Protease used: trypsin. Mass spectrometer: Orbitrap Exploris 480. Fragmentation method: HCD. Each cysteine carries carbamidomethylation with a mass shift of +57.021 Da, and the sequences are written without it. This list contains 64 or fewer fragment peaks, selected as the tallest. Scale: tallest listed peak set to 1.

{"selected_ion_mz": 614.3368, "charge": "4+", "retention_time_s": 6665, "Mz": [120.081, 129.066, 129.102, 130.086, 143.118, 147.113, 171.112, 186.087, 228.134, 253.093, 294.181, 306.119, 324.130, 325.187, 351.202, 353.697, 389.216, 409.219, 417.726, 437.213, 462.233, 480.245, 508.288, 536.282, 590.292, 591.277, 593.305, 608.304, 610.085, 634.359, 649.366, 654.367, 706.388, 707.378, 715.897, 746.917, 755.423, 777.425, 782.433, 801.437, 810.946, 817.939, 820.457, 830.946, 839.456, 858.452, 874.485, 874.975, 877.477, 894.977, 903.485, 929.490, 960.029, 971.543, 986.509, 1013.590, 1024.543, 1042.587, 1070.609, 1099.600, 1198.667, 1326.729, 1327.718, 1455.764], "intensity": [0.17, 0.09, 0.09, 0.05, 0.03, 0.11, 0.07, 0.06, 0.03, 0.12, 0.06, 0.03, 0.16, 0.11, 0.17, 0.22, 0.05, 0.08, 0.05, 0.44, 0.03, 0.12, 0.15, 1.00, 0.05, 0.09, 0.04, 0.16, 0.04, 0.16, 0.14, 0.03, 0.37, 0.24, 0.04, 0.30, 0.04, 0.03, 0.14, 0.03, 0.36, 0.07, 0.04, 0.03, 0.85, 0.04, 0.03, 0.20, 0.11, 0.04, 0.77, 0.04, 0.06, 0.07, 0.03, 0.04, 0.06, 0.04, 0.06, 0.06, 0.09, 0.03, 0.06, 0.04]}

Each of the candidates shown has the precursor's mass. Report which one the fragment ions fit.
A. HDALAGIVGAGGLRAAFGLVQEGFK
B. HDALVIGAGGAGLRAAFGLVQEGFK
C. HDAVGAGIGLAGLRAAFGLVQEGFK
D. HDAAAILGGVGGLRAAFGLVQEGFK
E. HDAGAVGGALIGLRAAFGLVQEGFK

B: HDALVIGAGGAGLRAAFGLVQEGFK. Ion types: b and y; matched: 21 for A, 30 for B, 16 for C, 15 for D and 15 for E.

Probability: 0.99
Explained peaks:
ion	m/z
y1	147.113
y2	294.181
y3	351.202
y4	480.245
y5	608.304
y6	707.378
y7	820.457
y8	877.477
y9	1024.543
y14²⁺	746.917
y15²⁺	782.433
y16²⁺	810.946
y17²⁺	839.456
y18²⁺	874.975
y19²⁺	903.485
y20²⁺	960.029
b2	253.093
b3	324.130
b4	437.213
b5	536.282
b6	649.366
b6²⁺	325.187
b7	706.388
b7²⁺	353.697
b8	777.425
b8²⁺	389.216
b9²⁺	417.726
b16²⁺	715.897
b18²⁺	817.939
b19²⁺	874.485
y1-H2O	129.102
y1-NH3	130.086
y4-H2O	462.233
y5-H2O	590.292
y5-NH3	591.277
y17-NH3²⁺	830.946
y19-NH3²⁺	894.977
b3-H2O	306.119
a4	409.219
a5	508.288
prec-NH3⁴⁺	610.085
int. GA	129.066
int. IG-CO	143.118
int. IG	171.112
int. GAG	186.087
int. VQ	228.134
imm F	120.081